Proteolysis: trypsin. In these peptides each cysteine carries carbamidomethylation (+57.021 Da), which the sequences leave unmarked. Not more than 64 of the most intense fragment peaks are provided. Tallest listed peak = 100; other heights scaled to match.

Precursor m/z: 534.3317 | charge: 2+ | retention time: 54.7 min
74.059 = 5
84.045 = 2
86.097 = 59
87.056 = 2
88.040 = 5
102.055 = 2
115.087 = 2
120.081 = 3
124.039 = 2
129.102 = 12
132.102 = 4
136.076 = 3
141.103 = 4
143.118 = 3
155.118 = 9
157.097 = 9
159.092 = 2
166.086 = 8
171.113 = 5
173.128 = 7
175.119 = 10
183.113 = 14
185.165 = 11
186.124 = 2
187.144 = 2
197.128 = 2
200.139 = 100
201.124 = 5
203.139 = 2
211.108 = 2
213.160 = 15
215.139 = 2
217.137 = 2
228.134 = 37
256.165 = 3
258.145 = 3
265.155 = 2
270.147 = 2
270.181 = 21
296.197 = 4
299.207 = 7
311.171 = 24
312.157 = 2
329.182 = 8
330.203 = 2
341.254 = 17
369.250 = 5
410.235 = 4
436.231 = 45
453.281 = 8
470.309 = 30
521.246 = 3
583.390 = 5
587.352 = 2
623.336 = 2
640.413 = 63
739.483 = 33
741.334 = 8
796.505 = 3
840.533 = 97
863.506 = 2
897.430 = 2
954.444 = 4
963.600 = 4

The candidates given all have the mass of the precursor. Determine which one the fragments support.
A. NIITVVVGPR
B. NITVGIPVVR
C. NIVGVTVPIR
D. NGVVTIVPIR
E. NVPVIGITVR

It is B, NITVGIPVVR. b and y ion matches: 6 for A, 8 for B, 3 for C, 2 for D and 3 for E.

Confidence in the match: near certain
Annotation:
  200.14 a2
  840.53 y8
  640.41 y6
  86.10 imm. L/I
  228.13 b2
  739.48 y7
  470.31 y4
  311.17 b3-18
  270.18 internal-VGI
  183.11 internal-TV-18
  129.10 internal-VG-28
  175.12 y1
  157.10 internal-VG
  329.18 b3
  453.28 y4-17
  173.13 internal-TV-28
  583.39 y5
  74.06 imm. T
  171.11 internal-GI
  201.12 internal-TV
  296.20 internal-PVV
  410.24 b4-18
  258.15 internal-TVG
  143.12 internal-GI-28
  197.13 internal-PV
  211.11 b2-17
  215.14 internal-IT
  87.06 a1
  187.14 internal-IT-28
  312.16 b3-17